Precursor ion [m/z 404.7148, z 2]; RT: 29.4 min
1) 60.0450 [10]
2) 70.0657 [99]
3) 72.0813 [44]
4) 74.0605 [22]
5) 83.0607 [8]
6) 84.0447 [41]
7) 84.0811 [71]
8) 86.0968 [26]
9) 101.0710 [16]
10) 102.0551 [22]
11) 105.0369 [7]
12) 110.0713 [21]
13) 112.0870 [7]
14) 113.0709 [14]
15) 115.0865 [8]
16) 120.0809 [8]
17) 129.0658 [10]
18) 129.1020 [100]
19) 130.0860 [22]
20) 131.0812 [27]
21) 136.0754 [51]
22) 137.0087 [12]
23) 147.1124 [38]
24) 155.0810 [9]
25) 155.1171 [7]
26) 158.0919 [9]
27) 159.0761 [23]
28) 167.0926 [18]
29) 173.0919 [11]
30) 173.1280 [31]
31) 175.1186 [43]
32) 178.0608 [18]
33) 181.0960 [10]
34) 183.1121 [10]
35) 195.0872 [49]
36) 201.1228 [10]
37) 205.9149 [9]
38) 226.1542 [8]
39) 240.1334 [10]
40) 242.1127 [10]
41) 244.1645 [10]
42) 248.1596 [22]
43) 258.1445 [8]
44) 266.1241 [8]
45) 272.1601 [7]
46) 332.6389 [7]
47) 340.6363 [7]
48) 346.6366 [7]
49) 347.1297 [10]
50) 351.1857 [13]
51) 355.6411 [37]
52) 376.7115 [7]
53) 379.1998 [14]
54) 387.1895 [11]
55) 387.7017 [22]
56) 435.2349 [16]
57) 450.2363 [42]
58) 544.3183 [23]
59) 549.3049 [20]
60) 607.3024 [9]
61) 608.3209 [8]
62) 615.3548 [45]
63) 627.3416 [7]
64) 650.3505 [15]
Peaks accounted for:
ion	m/z
y1 +K	147.1124
y2 +T	248.1596
y3 +M	379.1998
y4 +A	450.2363
y5 +V	549.3049
y6 +T	650.3505
b2 +AS	159.0761
y1-H2O	129.1020
y1-NH3	130.0860
b3-H2O	242.1127
a2	131.0812
int(TVA)	272.1601
imm(S)	60.0450
imm(V)	72.0813
imm(T)	74.0605
imm(K-NH3)	84.0811
Candidate sequences:
1) ASTVAMTK: 0.99
Formula: C33H61N9O12S
Calculated mass: 807.4160 Da
Error: -1.2 ppm
Matched intensity: 36%
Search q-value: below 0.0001
Observed mass: 807.415 Da

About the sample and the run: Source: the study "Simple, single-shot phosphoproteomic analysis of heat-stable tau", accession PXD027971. The study covers Macaca mulatta and Rattus norvegicus. Recorded for this sample: material: dorsolateral prefrontal cortex; time: 25.3 years of age; age group: aged; extract: heat-stable fraction, total lysate (unenriched). enzyme=trypsin. Instrument: Q Exactive.